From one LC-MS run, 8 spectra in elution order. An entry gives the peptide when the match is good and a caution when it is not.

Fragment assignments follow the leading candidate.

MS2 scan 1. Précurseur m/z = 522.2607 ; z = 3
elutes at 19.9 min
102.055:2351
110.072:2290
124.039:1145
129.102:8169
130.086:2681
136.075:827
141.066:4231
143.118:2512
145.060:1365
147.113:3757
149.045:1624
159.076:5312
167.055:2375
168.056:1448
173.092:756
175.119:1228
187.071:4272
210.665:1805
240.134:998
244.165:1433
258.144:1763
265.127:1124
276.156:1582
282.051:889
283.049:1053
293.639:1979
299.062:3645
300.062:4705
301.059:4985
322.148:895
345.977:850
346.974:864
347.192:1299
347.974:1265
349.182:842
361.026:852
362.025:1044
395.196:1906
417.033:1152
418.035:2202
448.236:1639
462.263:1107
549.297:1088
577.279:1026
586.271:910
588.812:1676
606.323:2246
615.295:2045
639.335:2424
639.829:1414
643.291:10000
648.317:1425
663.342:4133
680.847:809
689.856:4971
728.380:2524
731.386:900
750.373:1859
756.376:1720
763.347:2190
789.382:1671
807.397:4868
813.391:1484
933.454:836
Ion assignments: 147.113 y1 +K; 276.156 y2 +E; 347.192 y3 +A; 448.236 y4 +T; 577.279 y5 +E; 648.317 y6 +A; 763.347 y7 +D; 933.454 y9 +AV; 588.812 y11²⁺ +TK[Methyl]; 639.335 y12²⁺ +T; 689.856 y13²⁺ +T; 187.071 b2 +GE; 129.102 y1-H2O; 130.086 y1-NH3; 258.144 y2-H2O; 680.847 y13-H2O²⁺; 615.295 b6-NH3; 159.076 a2; 102.055 imm. E
Shortlist:
1. GETTTK[Methyl]AVDAETAEK (highly likely)
Organism: Streptococcus sp.

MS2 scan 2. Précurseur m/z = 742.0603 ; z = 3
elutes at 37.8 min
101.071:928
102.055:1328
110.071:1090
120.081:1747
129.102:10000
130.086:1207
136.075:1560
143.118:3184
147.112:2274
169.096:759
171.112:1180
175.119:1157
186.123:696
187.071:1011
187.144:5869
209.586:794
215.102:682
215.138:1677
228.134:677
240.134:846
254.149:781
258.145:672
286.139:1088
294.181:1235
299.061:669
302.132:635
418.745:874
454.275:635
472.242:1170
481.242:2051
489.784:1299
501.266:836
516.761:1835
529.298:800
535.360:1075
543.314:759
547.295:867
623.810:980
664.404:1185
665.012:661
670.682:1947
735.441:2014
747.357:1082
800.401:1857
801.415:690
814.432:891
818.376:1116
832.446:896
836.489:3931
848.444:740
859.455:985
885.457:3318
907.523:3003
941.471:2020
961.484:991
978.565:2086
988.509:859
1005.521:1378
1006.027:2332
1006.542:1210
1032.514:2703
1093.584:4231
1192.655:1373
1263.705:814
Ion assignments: 147.112 y1 +K; 294.181 y2 +F; 535.360 y4 +K[Methyl]V; 664.404 y5 +E; 735.441 y6 +A; 836.489 y7 +T; 418.745 y7²⁺; 907.523 y8 +A; 978.565 y9 +A; 489.784 y9²⁺; 1093.584 y10 +D; 547.295 y10²⁺; 1192.655 y11 +V; 1263.705 y12 +A; 848.444 y16²⁺; 941.471 y18²⁺ +GE; 1005.521 y19²⁺ +K; 670.682 y19³⁺; 215.138 b2 +TL; 529.298 b5 +KGE; 832.446 b8 +TTT; 961.484 b9 +E; 481.242 b9²⁺; 1032.514 b10 +A; 516.761 b10²⁺; 623.810 b12²⁺ +VD; 129.102 y1-H2O; 130.086 y1-NH3; 814.432 b8-H2O; 472.242 b9-H2O²⁺; 187.144 a2; 143.118 internal AV-CO; 171.112 internal AV; 186.123 internal KG; 187.071 internal GE; 215.102 internal VD; 286.139 internal AVD; 302.132 internal TEA; 102.055 imm. E; 120.081 imm. F; 1006.027 y19²⁺+i
Shortlist:
1. TLKGETTTEAVDAATAEK[Methyl]VFK (highly likely)
Organism: Streptococcus sp.

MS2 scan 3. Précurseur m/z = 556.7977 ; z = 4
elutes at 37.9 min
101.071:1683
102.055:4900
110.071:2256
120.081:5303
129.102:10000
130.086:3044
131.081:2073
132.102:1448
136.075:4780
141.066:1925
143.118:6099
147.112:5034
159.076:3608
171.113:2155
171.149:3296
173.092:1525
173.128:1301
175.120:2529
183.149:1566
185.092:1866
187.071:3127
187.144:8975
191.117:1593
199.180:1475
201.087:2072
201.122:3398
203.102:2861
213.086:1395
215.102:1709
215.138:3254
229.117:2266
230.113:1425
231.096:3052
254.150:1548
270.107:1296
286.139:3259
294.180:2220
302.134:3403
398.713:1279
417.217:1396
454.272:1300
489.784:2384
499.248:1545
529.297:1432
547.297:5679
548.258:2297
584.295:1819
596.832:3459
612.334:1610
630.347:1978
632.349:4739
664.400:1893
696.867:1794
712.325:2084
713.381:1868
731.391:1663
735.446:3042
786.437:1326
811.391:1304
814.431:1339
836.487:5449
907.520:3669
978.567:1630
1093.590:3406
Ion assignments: 147.112 y1 +K; 294.180 y2 +F; 664.400 y5 +E[Methyl]KV; 735.446 y6 +A; 836.487 y7 +T; 907.520 y8 +A; 454.272 y8²⁺; 978.567 y9 +A; 489.784 y9²⁺; 1093.590 y10 +D; 547.297 y10²⁺; 596.832 y11²⁺ +V; 632.349 y12²⁺ +A; 696.867 y13²⁺ +E; 215.138 b2 +TL; 529.297 b5 +KGE; 630.347 b6 +T; 731.391 b7 +T; 129.102 y1-H2O; 130.086 y1-NH3; 612.334 b6-H2O; 713.381 b7-H2O; 814.431 b8-H2O; 187.144 a2; 143.118 internal AV-CO; 159.076 internal GE-CO; 171.113 internal AV; 173.092 internal AT; 185.092 internal TT-H2O; 187.071 internal GE; 201.087 internal EA; 203.102 internal TT; 213.086 internal ET-H2O; 215.102 internal VD; 231.096 internal ET; 286.139 internal AVD; 302.134 internal TEA; 102.055 imm. E; 120.081 imm. F
Shortlist:
1. TLKGETTTEAVDAATAE[Methyl]KVFK (about even)
2. TLKGETTTEAVDAATAEK[Methyl]VFK (about even)
The fragments leave the site open.
Organism: Streptococcus sp.

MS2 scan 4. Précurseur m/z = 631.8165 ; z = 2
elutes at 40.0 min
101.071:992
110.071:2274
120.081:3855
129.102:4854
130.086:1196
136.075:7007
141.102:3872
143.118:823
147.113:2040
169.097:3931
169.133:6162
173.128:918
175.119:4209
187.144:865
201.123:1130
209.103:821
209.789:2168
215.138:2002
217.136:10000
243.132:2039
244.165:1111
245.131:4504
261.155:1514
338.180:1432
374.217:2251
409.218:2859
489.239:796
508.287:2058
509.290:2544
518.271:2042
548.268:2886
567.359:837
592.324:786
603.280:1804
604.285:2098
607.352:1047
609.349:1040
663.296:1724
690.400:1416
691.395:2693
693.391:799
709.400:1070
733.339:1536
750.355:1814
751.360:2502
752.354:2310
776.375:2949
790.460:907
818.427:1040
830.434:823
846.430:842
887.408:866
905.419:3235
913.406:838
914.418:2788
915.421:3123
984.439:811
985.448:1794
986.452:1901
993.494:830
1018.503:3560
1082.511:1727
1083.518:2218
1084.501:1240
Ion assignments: 147.113 y1 +K; 261.155 y2 +N; 548.268 y5 +GTE; 663.296 y6 +D; 776.375 y7 +L; 905.419 y8 +E; 1018.503 y9 +L; 245.131 b2 +LM; 129.102 y1-H2O; 130.086 y1-NH3; 887.408 y8-H2O; 217.136 a2
Shortlist:
1. LMLELDGTENK (almost certain)
Organism: Mus musculus

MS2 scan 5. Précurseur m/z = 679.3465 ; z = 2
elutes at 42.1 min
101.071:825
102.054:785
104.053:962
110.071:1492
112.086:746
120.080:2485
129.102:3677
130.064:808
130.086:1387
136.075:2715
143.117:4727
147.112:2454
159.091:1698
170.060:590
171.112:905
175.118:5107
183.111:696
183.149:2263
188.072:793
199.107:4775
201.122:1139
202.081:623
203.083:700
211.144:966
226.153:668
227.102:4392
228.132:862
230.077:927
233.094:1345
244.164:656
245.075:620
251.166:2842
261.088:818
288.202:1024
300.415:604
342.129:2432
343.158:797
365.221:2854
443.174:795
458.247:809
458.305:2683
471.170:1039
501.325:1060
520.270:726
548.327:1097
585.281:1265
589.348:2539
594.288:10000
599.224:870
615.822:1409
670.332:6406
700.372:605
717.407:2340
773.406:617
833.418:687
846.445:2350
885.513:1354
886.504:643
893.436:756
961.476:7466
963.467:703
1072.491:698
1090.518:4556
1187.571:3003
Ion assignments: 175.118 y1 +R; 288.202 y2 +L; 458.305 y4 +GL; 589.348 y5 +M; 717.407 y6 +Q; 846.445 y7 +E; 961.476 y8 +D; 1090.518 y9 +E; 1187.571 y10 +P; 594.288 y10²⁺; 171.112 b2 +GI; 700.372 y6-NH3; 585.281 y10-H2O²⁺; 143.117 a2; 670.332 p-H2O²⁺; 183.149 internal IP-CO; 199.107 internal PE-CO; 211.144 internal IP; 227.102 internal PE; 245.075 internal ED; 342.129 internal PED; 471.170 internal PEDE; 101.071 imm. Q; 102.054 imm. E; 104.053 imm. M; 112.086 imm. R-NH3
Shortlist:
1. GIPEDEQMGLLR (highly likely)
Organism: Mus musculus

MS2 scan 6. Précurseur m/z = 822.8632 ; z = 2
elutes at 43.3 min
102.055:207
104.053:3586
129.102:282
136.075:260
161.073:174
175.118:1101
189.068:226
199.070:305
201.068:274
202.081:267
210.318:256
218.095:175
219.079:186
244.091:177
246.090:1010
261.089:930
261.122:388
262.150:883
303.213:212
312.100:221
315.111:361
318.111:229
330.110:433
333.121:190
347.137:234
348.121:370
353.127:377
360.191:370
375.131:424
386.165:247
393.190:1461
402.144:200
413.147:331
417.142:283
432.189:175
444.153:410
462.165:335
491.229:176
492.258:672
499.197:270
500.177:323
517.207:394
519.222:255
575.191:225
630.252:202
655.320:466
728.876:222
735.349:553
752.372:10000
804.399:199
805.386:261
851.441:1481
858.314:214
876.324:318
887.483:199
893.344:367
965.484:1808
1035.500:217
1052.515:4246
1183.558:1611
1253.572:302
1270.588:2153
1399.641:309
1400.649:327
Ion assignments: 175.118 y1 +R; 262.150 y2 +S; 393.190 y3 +M; 492.258 y4 +V; 655.320 y5 +Y; 752.372 y6 +P; 851.441 y7 +V; 965.484 y8 +N; 1052.515 y9 +S; 1183.558 y10 +M; 1270.588 y11 +S; 1399.641 y12 +E; 246.090 b3 +GGM; 375.131 b4 +E; 462.165 b5 +S; 893.344 b9; 735.349 y6-NH3; 444.153 b5-H2O; 575.191 b6-H2O; 876.324 b9-NH3; 218.095 a3; 347.137 a4; 161.073 internal GM-CO; 189.068 internal GM; 201.068 internal SM-H2O; 202.081 internal SN; 219.079 internal SM; 261.089 internal ME; 261.122 internal PY; 315.111 internal MSN-H2O; 318.111 internal GME; 330.110 internal MES-H2O; 333.121 internal MSN; 348.121 internal MES; 360.191 internal VPY; 432.189 internal MSNV; 491.229 internal PYVM; 102.055 imm. E; 104.053 imm. M; 136.075 imm. Y; 1400.649 y12+i
Shortlist:
1. GGMESMSNVPYVMSR (almost certain)
Organism: Mus musculus

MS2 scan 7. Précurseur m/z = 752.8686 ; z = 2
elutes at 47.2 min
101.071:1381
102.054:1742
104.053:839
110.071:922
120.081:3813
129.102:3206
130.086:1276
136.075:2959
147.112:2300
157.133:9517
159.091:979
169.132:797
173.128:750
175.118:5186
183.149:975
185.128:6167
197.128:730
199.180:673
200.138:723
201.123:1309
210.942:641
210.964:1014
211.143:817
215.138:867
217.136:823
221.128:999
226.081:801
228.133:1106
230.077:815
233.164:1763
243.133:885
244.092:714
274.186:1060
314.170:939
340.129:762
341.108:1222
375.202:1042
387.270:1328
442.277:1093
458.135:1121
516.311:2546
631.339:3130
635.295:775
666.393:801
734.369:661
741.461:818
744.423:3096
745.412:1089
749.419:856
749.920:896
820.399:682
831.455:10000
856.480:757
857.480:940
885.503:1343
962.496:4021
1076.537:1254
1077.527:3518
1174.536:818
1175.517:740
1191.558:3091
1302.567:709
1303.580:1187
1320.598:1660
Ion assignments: 175.118 y1 +R; 274.186 y2 +V; 387.270 y3 +I; 516.311 y4 +E; 631.339 y5 +D; 744.423 y6 +L; 831.455 y7 +S; 962.496 y8 +M; 1077.527 y9 +N[Deamidated]; 1191.558 y10 +N; 1320.598 y11 +E; 185.128 b2 +AL; 314.170 b3 +E; 1174.536 y10-NH3; 1303.580 y11-NH3; 157.133 a2; 173.128 internal SL-CO; 201.123 internal SL; 215.138 internal LE-CO; 226.081 internal EN-H2O; 230.077 internal NN[Deamidated]; 243.133 internal LE; 244.092 internal EN; 102.054 imm. E; 104.053 imm. M
Shortlist:
1. ALENN[Deamidated]MSLDEIVR (about even)
2. ALEN[Deamidated]NMSLDEIVR (about even)
The fragments leave the site open.
Organism: Mus musculus

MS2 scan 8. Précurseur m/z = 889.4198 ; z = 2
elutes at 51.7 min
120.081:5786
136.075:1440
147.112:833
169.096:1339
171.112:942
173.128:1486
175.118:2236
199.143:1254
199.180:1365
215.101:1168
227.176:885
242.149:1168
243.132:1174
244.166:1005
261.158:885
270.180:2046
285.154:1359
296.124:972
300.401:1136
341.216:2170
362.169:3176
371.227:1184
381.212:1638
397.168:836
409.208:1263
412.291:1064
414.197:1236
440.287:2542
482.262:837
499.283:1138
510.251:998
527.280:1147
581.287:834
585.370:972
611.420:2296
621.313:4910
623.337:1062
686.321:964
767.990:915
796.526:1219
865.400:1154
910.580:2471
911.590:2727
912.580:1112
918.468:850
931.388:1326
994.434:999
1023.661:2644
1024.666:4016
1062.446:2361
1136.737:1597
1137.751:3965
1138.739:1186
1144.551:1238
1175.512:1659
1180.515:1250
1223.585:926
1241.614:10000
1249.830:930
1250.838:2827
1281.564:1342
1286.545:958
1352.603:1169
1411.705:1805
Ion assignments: 147.112 y1 +K; 931.388 y8; 1062.446 y9 +M; 1175.512 y10 +L; 215.101 b2 +VD; 362.169 b3 +F; 581.287 y5-H2O; 1286.545 y11-NH3; 120.081 imm. F
Shortlist:
1. VDFLQLMM[Oxidation]NAHNNSK (less likely)
2. VDFLQLMMNSHNNSK (less likely)
The evidence is split between these peptides.

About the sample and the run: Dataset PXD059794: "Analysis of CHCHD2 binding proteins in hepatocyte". The analysed material came from Mus musculus. Protease used: trypsin. Spectrometer: Q Exactive HF.